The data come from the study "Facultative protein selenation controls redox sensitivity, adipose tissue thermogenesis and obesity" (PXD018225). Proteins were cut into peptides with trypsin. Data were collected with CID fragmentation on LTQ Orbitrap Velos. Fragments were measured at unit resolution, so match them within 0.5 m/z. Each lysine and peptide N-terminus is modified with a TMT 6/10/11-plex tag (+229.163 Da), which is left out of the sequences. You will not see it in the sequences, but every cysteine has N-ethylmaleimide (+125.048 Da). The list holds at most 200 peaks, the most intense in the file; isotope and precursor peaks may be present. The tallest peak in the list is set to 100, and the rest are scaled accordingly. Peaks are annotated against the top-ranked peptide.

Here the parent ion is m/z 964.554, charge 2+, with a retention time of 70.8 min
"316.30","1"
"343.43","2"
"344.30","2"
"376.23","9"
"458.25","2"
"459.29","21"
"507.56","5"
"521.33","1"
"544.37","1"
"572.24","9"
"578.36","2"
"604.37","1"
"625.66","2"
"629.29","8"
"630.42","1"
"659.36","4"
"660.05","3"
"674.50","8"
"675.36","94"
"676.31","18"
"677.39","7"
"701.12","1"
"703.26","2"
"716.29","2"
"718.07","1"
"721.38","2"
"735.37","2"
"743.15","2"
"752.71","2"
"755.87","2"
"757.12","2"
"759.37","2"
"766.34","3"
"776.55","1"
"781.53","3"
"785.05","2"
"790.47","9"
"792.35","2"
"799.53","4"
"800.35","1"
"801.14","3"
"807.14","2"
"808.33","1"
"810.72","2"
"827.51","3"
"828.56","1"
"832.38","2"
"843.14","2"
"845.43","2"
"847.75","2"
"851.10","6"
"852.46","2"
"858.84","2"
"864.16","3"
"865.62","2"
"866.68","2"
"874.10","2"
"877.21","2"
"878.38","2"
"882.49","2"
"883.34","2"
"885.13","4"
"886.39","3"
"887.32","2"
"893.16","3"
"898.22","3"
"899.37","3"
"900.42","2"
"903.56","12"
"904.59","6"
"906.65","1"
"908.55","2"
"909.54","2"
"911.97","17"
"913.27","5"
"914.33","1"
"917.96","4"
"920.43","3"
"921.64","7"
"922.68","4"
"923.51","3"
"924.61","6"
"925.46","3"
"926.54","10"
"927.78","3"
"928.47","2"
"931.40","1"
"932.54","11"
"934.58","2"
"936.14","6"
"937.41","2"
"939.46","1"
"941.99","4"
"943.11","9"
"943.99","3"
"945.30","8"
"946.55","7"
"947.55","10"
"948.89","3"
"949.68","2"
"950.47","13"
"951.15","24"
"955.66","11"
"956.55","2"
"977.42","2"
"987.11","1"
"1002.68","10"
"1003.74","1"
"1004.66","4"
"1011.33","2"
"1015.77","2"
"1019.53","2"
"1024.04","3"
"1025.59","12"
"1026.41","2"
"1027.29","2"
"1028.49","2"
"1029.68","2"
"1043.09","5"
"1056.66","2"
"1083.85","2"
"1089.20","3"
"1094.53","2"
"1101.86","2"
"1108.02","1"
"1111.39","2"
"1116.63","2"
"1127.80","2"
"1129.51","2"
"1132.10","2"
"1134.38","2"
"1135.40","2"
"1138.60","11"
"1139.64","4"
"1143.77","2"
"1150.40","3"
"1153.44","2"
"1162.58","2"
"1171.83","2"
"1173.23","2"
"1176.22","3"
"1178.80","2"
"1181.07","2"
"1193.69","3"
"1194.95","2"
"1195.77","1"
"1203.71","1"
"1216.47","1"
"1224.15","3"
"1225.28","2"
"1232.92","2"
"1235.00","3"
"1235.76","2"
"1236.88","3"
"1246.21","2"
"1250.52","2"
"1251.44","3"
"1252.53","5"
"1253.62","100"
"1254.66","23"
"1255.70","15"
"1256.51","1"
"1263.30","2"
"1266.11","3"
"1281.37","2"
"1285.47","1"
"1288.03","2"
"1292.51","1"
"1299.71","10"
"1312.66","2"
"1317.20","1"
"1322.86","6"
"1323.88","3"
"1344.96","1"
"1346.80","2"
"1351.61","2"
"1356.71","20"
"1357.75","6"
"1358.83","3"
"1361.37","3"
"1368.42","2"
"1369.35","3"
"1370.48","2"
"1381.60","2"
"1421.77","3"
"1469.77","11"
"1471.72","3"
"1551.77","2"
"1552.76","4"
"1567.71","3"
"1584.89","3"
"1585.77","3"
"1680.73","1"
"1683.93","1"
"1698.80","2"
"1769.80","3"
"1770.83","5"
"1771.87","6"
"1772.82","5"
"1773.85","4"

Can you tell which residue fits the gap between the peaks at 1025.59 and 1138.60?
The observed gap, 113.01, agrees with the residue mass of leucine or isoleucine (L/I), 113.08.

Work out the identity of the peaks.
376.23 y1 +K | 675.36 y4 +PAM | 790.47 y5 +D | 903.56 y6 +L | 1002.68 y7 +V | 1299.71 y10 +PTV | 1356.71 y11 +G | 1469.77 y12 +I | 1584.89 y13 +D | 344.30 b1 +N | 459.29 b2 +D | 572.24 b3 +I | 629.29 b4 +G | 827.51 b6 +PT | 926.54 b7 +V | 1025.59 b8 +V | 1138.60 b9 +L | 1253.62 b10 +D | 1421.77 b12 +PA | 1552.76 b13 +M | 909.54 b7-NH3 | 955.66 precursor-H2O++ | 630.42 b4 M+1 | 676.31 y4 M+1 | 828.56 b6 M+1 | 904.59 y6 M+1 | 1003.74 y7 M+1 | 1026.41 b8 M+1 | 1139.64 b9 M+1 | 1254.66 b10 M+1 | 1357.75 y11 M+1 | 1585.77 y13 M+1

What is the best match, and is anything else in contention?
NDIGPTVVLDPAMK (prob. 99%)

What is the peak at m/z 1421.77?
The annotation at m/z 1421.77 is b12, which stands for the first 12 residues (NDIGPTVVLDPA), charge 1+.

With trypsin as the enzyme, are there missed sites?
No site was missed.

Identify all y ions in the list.
y1, y4, y5, y6, y7, y10, y11, y12 and y13.

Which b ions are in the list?
b1, b2, b3, b4, b6, b7, b8, b9, b10, b12 and b13.